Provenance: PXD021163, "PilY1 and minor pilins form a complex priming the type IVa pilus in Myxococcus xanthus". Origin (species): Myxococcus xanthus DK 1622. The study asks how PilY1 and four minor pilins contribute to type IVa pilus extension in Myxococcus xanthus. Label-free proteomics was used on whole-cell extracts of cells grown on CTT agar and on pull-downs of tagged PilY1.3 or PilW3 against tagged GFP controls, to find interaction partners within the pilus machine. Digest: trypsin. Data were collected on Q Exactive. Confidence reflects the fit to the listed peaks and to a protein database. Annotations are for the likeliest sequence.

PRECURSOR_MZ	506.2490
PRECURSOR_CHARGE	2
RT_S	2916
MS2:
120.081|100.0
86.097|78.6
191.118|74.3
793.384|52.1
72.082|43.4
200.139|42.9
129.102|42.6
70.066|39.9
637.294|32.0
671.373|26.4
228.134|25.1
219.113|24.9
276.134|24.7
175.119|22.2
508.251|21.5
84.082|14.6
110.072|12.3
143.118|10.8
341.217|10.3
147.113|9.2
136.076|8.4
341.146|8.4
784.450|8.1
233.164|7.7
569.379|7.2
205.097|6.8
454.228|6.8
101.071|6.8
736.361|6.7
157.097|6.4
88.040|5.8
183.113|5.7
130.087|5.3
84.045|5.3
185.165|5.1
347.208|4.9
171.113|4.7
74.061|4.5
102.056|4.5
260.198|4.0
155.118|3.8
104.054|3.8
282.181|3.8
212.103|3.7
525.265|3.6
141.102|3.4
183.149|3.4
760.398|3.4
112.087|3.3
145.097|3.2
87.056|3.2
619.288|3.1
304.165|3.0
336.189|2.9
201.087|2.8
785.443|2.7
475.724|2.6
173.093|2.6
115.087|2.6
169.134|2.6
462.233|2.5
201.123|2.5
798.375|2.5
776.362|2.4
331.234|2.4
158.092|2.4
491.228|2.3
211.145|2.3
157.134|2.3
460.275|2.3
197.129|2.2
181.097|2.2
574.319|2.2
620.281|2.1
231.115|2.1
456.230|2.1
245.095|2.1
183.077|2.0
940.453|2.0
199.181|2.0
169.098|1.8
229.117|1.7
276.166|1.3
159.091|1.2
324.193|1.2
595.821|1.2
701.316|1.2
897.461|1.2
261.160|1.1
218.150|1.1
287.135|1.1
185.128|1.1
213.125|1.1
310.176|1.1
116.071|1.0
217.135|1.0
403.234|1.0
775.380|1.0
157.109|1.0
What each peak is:
m/z 175.119: y1 +R
m/z 304.165: y2 +E
m/z 508.251: y4 +GF
m/z 637.294: y5 +E
m/z 736.361: y6 +V
m/z 793.384: y7 +G
m/z 940.453: y8 +F
m/z 219.113: b2 +AF
m/z 276.134: b3 +G
m/z 157.109: y1-H2O
m/z 158.092: y1-NH3
m/z 287.135: y2-NH3
m/z 491.228: y4-NH3
m/z 619.288: y5-H2O
m/z 775.380: y7-H2O
m/z 776.362: y7-NH3
m/z 191.118: a2
m/z 129.102: internal-GV-CO
m/z 157.097: internal-GV
m/z 201.123: internal-VE-CO
m/z 205.097: internal-FG
m/z 229.117: internal-VE
m/z 72.082: V immonium
m/z 84.045: E-H2O immonium
m/z 102.056: E immonium
m/z 112.087: R-NH3 immonium
m/z 120.081: F immonium
Best candidate: AFGVEGFER
Probability: 99%
PTMs: none | Elemental formula: C46H66N12O14 | Monoisotopic mass: 1010.4821 Da | Error: +1.3 ppm | Share of listed intensity explained: 51% | Measured neutral mass: 1010.483 Da
Likely also present: NLIPNELAK [z=2] - y1 147.113, y2 218.150, b2 228.134, y3 331.234, b3 341.217, y4 460.275, y5 574.319, y6 671.373